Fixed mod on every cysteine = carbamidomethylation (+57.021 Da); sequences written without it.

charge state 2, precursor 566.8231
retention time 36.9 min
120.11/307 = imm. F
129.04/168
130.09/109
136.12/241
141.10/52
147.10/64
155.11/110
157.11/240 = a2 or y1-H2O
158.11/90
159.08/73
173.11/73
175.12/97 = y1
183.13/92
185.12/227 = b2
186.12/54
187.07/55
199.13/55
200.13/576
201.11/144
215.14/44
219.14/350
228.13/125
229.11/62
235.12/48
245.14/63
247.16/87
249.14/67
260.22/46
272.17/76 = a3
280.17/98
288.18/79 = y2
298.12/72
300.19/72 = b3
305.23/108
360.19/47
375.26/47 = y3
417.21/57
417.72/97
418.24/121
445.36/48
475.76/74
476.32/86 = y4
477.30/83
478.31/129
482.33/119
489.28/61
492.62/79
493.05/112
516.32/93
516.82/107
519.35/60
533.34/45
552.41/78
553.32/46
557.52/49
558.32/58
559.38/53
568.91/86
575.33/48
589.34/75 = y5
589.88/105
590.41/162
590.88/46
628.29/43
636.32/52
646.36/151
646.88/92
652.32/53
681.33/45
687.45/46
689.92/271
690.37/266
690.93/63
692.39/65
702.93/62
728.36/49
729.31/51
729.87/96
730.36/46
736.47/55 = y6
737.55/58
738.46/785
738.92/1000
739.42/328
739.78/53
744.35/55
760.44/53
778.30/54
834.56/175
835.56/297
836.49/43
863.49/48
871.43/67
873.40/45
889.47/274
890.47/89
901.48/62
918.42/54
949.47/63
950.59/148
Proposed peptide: ALDPFLTSLR
Assignment confidence: 0.90
Also possible: none close
Modified residues: none | Monoisotopic mass: 1131.6288 Da | Error: +2.5 ppm | Matched intensity: 12% | Bond coverage: 8 of 9 | Taxon: Nitrosopumilus maritimus | Observed mass: 1131.632 Da | Order not shown by the fragments: A1-L2

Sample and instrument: The origin of the sample is Nitrosopumilus maritimus SCM1. Sample details: strain: SCM1; material: whole cells; medium: trace metal clean medium with 1 mM ammonia. For digestion, trypsin was used. The data come from Orbitrap Fusion. MS2 resolution: low (0.5 m/z tolerance).